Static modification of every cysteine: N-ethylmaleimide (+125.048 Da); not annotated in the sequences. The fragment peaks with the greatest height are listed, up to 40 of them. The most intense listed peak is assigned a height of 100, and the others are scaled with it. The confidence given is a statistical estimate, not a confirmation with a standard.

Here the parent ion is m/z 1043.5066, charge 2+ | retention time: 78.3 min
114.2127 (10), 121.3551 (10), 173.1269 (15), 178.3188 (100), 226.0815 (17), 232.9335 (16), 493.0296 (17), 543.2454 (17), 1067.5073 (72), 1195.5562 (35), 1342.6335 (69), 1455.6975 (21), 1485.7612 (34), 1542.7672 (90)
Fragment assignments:
1067.5073	y10
1195.5562	y11
1342.6335	y12
1455.6975	y13
1542.7672	y14
173.1269	a2
Peptide: TVEVDSLFQGQDFSASISR (good, 90%)
Formula: C90H140N24O33; Calculated monoisotopic mass: 2085.0015 Da; Mass error: -1.3 ppm; Matched intensity: 58%; Bonds covered: 5 of 18; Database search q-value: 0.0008; Measured neutral mass: 2084.999 Da; Peptide ends: one end was not made by the enzyme; Residues whose order the peaks leave open: T1-D5, G10-R19

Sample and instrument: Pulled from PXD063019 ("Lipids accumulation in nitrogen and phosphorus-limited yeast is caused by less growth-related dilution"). The study covers Yarrowia lipolytica and Rhodotorula toruloides. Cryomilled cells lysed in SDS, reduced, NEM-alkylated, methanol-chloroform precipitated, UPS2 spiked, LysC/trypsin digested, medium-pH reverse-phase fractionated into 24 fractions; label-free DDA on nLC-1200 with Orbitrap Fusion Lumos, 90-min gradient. Sample details: strain: IFO0880; material: cells; method: label-free data-dependent acquisition, Orbitrap Fusion Lumos. Digestion protease: trypsin. The method of fragmentation was HCD.